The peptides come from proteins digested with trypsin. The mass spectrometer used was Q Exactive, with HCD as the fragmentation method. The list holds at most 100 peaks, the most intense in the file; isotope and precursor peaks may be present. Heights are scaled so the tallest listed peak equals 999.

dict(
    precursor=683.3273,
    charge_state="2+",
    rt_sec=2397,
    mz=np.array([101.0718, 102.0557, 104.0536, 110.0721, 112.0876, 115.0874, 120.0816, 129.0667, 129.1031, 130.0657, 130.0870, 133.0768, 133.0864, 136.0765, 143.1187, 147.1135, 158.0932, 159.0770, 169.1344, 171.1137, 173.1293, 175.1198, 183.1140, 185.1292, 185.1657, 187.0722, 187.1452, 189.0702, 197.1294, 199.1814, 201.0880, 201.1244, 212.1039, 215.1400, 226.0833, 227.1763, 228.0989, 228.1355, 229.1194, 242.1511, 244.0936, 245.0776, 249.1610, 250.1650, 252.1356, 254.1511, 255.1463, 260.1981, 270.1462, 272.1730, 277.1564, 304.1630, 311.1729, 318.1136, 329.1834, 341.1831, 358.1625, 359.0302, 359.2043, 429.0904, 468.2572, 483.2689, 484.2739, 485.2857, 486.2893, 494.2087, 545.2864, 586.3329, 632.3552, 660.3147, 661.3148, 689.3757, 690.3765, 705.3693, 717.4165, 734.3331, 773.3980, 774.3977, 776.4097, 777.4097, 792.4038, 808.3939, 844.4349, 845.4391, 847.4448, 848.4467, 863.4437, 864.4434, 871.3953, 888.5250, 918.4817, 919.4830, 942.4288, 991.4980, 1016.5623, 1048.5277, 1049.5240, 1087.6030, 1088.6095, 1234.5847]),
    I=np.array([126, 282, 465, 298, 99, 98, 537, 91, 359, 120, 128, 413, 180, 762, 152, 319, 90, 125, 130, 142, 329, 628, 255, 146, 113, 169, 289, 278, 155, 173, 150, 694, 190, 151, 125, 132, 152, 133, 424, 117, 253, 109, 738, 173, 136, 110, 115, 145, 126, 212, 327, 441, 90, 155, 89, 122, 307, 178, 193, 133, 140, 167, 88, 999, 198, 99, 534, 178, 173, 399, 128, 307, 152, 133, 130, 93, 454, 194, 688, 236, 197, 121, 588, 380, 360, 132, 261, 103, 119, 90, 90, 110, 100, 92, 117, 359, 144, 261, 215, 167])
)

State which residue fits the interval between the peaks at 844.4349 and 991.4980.
Observed difference: 147.0631. Matching residue: phenylalanine (F). Residue mass: 147.0684.

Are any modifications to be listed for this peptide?
No, there is none to report.

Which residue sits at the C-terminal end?
Arginine, written R.

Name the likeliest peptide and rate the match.
MGEGFALDWSPR, probability 90%

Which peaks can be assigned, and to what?
175.1198 is y1, 844.4349 is y7, 120.0816 is imm(F), 545.2864 is y4, 104.0536 is imm(M), 773.3980 is y6, 660.3147 is y5, 845.4391 is y7 iso1, 1048.5277 is y9, 102.0557 is imm(E), 189.0702 is b2, 244.0936 is int(GEG), 272.1730 is y2, 774.3977 is y6 iso1, 359.2043 is y3, 1234.5847 is y11, 318.1136 is b3, 1049.5240 is y9 iso1, 661.3148 is y5 iso1, 226.0833 is int(GEG-H2O), 255.1463 is y2-NH3, 112.0876 is imm(R-NH3), 991.4980 is y8, 158.0932 is y1-NH3

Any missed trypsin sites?
It has none.

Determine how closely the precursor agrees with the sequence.
Calc. m/z 683.3164, error +15.9 ppm.

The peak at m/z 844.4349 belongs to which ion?
m/z 844.4349 is assigned as y7, that is, the last 7 residues (ALDWSPR), charge 1+.

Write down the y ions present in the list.
y1, y2, y3, y4, y5, y6, y7, y8, y9 and y11.